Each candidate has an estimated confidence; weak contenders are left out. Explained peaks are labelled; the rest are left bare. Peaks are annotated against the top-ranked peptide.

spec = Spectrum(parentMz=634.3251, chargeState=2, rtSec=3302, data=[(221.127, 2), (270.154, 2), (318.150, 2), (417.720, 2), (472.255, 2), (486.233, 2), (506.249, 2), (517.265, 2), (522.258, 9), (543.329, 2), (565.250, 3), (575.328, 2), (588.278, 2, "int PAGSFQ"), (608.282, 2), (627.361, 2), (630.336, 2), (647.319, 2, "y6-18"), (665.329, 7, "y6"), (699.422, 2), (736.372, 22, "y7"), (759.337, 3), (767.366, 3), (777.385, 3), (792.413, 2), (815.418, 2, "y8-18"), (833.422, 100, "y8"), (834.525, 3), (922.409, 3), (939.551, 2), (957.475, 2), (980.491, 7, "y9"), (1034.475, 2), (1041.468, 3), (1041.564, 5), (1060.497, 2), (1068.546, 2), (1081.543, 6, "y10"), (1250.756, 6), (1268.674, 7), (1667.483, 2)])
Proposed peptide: VSTFPAGSFQAR, very likely, 90%
Modifications: none
Molecular formula: C57H86N16O17
Precursor mass error: -0.0 ppm
Precursor neutral mass: 1266.636 Da
Stretches of unproven order: V1-S2, G7-R12

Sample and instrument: Sampled organism(s): Homo sapiens. Experimental condition: material: esophageal biopsy. The protease here was trypsin. The measurements were made on timsTOF Pro 2.